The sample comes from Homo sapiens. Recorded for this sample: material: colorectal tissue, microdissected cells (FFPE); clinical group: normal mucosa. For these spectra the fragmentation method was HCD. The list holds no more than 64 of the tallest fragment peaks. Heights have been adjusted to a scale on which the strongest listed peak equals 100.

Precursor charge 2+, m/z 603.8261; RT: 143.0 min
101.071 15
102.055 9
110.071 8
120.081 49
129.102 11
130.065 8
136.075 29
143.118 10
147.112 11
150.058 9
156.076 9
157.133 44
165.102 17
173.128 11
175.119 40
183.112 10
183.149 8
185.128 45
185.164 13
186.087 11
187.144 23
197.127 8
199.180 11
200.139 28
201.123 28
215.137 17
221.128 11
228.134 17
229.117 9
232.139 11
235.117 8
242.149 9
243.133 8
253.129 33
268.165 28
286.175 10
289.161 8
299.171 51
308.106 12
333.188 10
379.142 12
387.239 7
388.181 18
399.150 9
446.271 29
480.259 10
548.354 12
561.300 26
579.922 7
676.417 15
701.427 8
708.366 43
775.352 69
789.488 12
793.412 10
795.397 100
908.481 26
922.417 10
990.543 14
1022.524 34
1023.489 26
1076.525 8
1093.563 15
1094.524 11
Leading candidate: IANLSFDITGR
Confidence: 0.99
Could also be: none
Mods: none | Calculated monoisotopic mass: 1205.6404 Da | Precursor error: -2.3 ppm | Intensity explained: 56% | Cleavages seen: 10 of 10 | Species: Homo sapiens | Neutral mass: 1205.638 Da | Order not fixed by the main ion series: none
Explained peaks: 120.081 = F immonium, 157.133 = a2, 173.128 = int LS-CO, 175.119 = y1, 183.112 = int LS-H2O, 185.128 = b2, 186.087 = int AN, 187.144 = int IT-CO, 197.127 = int IT-H2O, 200.139 = int NL-CO, 201.123 = int LS, 215.137 = int IT, 228.134 = int NL, 229.117 = int DI, 232.139 = y2, 299.171 = b3, 333.188 = y3, 446.271 = y4, 561.300 = y5, 708.366 = y6, 795.397 = y7, 908.481 = y8, 1022.524 = y9, 1076.525 = y10-NH3, 1093.563 = y10